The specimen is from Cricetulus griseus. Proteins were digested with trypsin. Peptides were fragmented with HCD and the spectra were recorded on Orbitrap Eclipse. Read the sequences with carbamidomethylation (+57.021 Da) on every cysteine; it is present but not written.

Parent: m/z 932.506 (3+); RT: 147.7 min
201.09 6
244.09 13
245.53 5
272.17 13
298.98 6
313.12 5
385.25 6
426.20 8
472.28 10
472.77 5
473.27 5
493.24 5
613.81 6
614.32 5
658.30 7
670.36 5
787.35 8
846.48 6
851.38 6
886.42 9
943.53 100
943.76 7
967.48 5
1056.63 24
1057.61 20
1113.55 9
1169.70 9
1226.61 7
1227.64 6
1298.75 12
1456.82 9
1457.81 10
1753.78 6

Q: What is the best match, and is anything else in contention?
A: NESIDVEVVQLISAEILPYANLIPR (99%)

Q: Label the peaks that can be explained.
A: 201.09: AE internal | 244.09: b2 | 272.17: y2 | 313.12: b3-H2O | 385.25: y3 | 426.20: b4-H2O | 472.28: y8++ | 658.30: b6 | 787.35: b7 | 846.48: y7 | 886.42: b8 | 943.53: y8 | 967.48: b9-H2O | 1056.63: y9 | 1113.55: b10 | 1169.70: y10 | 1226.61: b11 | 1298.75: y11 | 1456.82: y13 | 1457.81: y13 iso1

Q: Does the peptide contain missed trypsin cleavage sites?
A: It has none.

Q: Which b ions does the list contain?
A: b2, b6, b7, b8, b10 and b11.

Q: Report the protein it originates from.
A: Protein MON2 homolog (Mon2, A0A8C2M3H0), residues 1518 to 1542 (not unique: other genes encoding it, 1).